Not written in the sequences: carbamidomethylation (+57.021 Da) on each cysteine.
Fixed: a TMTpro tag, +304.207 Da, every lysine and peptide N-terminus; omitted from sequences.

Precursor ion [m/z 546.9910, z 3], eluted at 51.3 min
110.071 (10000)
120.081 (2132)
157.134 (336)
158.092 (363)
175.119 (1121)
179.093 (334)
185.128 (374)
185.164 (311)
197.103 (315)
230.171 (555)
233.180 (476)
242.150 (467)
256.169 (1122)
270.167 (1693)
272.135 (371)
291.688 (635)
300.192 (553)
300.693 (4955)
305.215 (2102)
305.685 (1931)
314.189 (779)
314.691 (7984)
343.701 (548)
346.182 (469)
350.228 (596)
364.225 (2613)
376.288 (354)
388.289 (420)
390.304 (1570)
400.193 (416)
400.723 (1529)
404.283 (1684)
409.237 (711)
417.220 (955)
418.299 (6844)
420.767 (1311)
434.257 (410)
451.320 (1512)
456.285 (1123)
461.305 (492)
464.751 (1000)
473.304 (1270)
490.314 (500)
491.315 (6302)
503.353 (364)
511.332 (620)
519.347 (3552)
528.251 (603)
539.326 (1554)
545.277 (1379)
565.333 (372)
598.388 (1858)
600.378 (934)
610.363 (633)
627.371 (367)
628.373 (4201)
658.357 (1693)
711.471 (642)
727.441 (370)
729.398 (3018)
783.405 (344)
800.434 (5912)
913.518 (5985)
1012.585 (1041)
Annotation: y1 +K (451.320), y2 +F (598.388), y3 +L (711.471), b2 +PH (539.326), b2++ (270.167), b3++ +F (343.701), b4 +N (800.434), b4++ (400.723), b5++ +Q (464.751), b4-NH3 (783.405), a2 (511.332), imm H (110.071), imm F (120.081), tag ion (305.215)
Sequence: PHFNQLFK
Confidence: 0.99
Mods: only the fixed ones
Molecular formula: C66[13C]14H121N15[15N]4O17
Calculated monoisotopic mass: 1637.9539 Da
Matched intensity: 29%
Bonds covered: 6 of 7
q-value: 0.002
Precursor neutral mass: 1637.951 Da

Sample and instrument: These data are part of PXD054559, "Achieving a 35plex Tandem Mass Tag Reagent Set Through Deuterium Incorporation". The material is from Homo sapiens. Sample details: material: cells. The sample was digested using trypsin. Fragmentation was done with HCD.